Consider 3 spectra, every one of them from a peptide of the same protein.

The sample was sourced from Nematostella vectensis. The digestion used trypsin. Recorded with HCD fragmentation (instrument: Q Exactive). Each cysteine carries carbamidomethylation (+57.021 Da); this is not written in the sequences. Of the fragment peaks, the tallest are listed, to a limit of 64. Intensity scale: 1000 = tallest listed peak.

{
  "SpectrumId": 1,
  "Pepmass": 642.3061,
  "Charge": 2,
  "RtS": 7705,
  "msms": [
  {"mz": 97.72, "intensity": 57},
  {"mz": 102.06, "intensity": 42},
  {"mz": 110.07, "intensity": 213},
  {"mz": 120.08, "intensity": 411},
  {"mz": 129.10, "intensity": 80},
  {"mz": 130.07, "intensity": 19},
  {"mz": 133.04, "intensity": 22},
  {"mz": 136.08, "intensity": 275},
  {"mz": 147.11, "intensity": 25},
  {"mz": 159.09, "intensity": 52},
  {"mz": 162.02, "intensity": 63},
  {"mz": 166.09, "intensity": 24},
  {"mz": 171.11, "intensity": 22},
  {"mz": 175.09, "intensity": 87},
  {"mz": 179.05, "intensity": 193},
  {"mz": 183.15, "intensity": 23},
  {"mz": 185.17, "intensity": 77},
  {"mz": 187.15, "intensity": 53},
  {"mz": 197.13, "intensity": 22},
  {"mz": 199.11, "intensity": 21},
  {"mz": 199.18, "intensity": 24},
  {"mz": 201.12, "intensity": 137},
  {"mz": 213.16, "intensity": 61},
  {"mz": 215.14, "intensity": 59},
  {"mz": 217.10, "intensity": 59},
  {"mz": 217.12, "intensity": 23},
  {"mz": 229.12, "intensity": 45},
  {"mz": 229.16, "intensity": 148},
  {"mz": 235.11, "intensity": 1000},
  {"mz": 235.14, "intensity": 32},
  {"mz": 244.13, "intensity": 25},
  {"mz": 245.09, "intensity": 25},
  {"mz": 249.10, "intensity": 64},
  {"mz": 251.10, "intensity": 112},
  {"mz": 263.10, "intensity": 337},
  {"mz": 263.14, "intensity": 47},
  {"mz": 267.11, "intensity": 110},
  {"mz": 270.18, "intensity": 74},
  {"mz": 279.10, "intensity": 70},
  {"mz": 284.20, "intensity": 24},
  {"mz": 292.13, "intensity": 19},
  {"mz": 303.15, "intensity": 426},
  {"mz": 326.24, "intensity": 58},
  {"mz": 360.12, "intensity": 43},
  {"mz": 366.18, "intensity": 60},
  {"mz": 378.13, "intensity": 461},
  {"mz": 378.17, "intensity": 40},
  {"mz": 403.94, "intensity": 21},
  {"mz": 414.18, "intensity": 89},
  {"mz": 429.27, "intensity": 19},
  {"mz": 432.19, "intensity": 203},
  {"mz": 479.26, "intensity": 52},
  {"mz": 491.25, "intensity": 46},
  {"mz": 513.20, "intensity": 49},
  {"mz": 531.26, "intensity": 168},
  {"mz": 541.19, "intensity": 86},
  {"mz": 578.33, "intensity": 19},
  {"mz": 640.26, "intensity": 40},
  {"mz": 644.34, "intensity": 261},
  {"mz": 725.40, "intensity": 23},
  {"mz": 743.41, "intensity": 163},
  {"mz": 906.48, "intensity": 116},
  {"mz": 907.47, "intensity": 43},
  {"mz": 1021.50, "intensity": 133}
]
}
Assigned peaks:
  102.06 immonium E
  110.07 immonium H
  120.08 immonium F
  136.08 immonium Y
  166.09 y1
  185.17 VL-28 internal
  201.12 VE-28 internal
  213.16 VL internal
  229.12 VE internal
  235.11 a2
  235.14 YV-28 internal
  245.09 b2-18
  249.10 EH-18 internal
  251.10 DY-28 internal
  263.10 b2
  263.14 YV internal
  267.11 EH internal
  279.10 DY internal
  303.15 y2
  360.12 b3-18
  366.18 VEH internal
  378.13 b3
  378.17 DYV internal
  414.18 y3-18
  432.19 y3
  479.26 LVEH internal
  491.25 DYVL internal
  513.20 a4
  531.26 y4
  541.19 b4
  640.26 b5
  644.34 y5
  725.40 y6-18
  743.41 y6
  1021.50 y8
Proposed peptide: DFDYVLVEHF
Estimated probability: 0.99

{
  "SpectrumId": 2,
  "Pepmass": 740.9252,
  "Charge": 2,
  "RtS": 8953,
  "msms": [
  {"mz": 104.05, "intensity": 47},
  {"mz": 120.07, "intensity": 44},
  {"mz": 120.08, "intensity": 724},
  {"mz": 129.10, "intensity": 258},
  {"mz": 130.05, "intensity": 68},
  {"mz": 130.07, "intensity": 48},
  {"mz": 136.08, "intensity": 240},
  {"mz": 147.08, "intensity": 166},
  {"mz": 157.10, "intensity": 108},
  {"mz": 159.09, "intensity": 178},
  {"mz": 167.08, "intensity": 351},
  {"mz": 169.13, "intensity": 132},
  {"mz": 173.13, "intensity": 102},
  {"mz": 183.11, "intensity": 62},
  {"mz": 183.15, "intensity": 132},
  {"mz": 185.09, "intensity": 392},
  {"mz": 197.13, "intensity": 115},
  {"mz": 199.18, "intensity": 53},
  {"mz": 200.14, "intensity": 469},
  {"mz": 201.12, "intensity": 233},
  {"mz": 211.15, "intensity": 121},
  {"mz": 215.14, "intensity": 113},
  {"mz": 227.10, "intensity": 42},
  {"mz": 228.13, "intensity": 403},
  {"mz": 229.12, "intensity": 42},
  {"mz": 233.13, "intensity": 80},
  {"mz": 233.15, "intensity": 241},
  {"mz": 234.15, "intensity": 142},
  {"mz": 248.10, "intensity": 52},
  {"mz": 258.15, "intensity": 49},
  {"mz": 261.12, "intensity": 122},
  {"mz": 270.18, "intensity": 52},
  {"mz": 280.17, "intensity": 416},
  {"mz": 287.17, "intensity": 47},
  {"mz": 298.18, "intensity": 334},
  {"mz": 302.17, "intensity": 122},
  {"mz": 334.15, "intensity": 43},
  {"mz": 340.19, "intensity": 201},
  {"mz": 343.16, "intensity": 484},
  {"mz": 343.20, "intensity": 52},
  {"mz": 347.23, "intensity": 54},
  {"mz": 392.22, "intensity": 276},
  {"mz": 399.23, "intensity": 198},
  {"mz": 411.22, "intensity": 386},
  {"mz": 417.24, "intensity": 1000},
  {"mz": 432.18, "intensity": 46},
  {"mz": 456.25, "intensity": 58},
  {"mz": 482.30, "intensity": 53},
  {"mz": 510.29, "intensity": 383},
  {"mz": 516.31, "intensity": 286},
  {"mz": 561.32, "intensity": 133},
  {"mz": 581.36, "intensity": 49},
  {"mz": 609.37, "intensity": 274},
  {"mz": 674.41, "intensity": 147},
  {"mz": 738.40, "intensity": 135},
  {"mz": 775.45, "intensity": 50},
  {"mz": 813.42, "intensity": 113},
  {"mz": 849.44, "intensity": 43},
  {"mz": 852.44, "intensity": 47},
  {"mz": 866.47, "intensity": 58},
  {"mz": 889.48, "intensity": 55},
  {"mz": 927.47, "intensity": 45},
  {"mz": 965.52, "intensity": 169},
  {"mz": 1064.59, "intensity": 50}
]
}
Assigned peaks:
  120.07 y1
  200.14 a2
  215.14 y2-18
  228.13 b2
  233.15 y2
  270.18 AVV internal
  280.17 PSL-18 internal
  298.18 PSL internal
  302.17 y3-18
  340.19 PIE internal
  343.16 b3
  399.23 y4-18
  411.22 PIEA internal
  417.24 y4
  456.25 b4
  510.29 PIEAV internal
  516.31 y5
  609.37 PIEAVV internal
  849.44 b8-17
  866.47 b8
  965.52 b9
  1064.59 b10
Proposed peptide: NIDLPIEAVVPSLT
Estimated probability: 0.99

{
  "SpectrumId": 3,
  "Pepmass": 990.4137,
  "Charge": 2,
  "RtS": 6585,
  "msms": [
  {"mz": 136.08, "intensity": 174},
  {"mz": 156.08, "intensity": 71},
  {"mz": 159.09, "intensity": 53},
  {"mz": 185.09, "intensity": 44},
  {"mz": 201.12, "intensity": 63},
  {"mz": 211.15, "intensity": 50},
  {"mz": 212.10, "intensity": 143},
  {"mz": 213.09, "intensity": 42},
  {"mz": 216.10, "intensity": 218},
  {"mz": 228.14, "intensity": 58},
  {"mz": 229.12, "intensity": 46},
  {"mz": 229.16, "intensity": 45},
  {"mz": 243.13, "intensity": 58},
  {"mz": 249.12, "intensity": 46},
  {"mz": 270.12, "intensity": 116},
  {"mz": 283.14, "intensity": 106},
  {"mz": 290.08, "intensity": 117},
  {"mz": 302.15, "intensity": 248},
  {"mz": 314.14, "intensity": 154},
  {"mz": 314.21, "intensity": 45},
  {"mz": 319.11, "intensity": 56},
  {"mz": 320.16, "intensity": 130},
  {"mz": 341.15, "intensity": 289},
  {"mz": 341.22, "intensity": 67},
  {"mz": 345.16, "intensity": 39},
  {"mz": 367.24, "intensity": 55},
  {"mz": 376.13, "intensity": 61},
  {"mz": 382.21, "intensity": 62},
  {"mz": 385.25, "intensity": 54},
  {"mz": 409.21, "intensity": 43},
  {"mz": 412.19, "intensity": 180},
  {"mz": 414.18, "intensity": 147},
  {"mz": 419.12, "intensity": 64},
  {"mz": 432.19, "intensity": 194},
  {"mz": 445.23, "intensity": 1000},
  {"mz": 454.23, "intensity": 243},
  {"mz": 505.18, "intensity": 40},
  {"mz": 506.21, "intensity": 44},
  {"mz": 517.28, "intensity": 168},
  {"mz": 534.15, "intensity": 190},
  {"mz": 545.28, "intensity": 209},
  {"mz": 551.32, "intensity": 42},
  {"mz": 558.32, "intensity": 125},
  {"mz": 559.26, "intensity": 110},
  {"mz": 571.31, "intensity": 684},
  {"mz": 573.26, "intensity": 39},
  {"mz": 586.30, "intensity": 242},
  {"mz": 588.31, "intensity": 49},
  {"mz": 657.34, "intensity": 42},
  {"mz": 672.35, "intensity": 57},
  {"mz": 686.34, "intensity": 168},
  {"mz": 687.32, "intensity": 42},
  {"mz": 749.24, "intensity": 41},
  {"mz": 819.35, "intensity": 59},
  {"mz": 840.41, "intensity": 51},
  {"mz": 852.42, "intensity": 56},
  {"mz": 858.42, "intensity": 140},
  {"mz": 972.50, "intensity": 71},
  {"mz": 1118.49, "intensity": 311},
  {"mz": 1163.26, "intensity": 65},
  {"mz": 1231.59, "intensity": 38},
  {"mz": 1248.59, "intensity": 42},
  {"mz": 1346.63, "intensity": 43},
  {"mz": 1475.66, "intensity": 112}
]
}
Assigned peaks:
  156.08 y1
  216.10 b2
  270.12 y2
  376.13 b3
  412.19 y4
  505.18 b4
  559.26 y5
  672.35 y6
  749.24 b6
  1118.49 y10
  1231.59 y11
  1346.63 y12
  1475.66 y13
Proposed peptide: SQCEEDIGEMELFAANH
Estimated probability: 0.99

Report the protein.
Uncharacterized protein (NEMVEDRAFT_v1g233881, A7RFJ9).

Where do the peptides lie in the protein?
DFDYVLVEHF (233-242), SQCEEDIGEMELFAANH (406-422), NIDLPIEAVVPSLT (582-595).

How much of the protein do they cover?
covered=41; length=843 residues; coverage=5%